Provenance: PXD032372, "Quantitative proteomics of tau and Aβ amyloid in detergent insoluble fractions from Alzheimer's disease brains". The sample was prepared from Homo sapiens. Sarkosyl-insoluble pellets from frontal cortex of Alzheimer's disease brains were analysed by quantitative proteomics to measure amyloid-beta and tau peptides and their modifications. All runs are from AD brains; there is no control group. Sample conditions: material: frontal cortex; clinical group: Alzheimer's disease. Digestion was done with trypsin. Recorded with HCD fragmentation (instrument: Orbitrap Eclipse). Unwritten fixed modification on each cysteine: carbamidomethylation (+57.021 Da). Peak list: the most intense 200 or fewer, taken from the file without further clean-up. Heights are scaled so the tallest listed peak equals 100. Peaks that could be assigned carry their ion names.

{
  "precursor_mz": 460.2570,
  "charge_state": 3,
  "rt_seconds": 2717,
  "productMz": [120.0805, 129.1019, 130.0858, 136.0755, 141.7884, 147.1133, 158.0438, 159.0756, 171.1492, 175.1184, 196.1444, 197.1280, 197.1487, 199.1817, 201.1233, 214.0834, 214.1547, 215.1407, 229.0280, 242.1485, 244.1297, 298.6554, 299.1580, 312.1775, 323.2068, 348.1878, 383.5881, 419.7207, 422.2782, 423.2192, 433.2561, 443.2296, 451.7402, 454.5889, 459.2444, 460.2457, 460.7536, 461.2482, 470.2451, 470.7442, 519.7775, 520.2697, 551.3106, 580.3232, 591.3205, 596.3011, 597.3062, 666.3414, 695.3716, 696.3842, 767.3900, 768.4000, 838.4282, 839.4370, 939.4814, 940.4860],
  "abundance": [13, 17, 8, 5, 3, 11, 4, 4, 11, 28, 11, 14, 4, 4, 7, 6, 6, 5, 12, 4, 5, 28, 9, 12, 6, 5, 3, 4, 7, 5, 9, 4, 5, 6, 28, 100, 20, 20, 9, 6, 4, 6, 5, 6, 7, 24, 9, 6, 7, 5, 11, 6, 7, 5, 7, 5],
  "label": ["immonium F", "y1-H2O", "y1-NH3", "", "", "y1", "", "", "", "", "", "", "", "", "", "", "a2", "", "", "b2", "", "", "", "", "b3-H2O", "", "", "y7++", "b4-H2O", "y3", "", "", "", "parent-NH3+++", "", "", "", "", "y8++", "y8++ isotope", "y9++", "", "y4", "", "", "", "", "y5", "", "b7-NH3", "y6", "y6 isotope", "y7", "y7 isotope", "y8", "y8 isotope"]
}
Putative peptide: QLVVTATDKFEK
Certainty: 99%
Lower-ranked matches: n/a
Mods: none
Precursor mass error: -0.9 ppm
Bonds covered: 9 of 11
From protein: Rho GTPase-activating protein 5 (ARHGAP5, Q13017)
Taxon: Homo sapiens
Residues the ladder does not order: Q1-L2, F10-E11